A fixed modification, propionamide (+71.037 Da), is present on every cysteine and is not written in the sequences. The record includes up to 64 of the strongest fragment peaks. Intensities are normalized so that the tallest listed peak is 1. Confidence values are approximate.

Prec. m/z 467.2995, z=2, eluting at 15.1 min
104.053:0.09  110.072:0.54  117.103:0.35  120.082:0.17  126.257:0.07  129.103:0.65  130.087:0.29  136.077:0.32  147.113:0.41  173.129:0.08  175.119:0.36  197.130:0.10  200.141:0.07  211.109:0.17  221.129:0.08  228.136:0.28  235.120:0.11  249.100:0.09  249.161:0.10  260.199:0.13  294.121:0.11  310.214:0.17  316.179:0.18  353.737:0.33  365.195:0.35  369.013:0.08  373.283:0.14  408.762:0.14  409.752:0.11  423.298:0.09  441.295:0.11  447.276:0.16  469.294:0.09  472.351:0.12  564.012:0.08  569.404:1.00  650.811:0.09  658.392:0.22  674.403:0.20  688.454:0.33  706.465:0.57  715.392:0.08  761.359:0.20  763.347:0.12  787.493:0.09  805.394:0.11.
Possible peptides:
1. VQHPVLLK 0.99
Mods: none | Chemical formula: C44H76N12O10 | Monoisotopic mass: 932.5807 Da | Precursor mass error: +4.0 ppm | Matched intensity: 61% | Bonds covered: 6 of 7 | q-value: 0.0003 | Observed mass: 932.584 Da
Assigned peaks: 147.113 y1 +K, 260.199 y2 +L, 373.283 y3 +L, 472.351 y4 +V, 569.404 y5 +P, 706.465 y6 +H, 353.737 y6(2+), 228.136 b2 +VQ, 365.195 b3 +H, 674.403 b6 +PVL, 787.493 b7 +L, 129.103 y1-H2O, 130.087 y1-NH3, 211.109 b2-NH3, 200.141 a2, 197.130 int. PV, 235.120 int. HP, 310.214 int. PVL, 423.298 int. PVLL, 447.276 int. HPVL, 110.072 imm H

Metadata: The biological source of the sample is Desulfofundulus sp. TPOSR. Recorded for this sample: strain: TPOSR (DSM 110707); genome: GCF_011393055.1; material: cells; treatment: lactate (20 mM) as electron donor; time: mid-exponential phase. The digesting enzyme was trypsin. The spectra come from Orbitrap Exploris 480, and fragmentation was by HCD.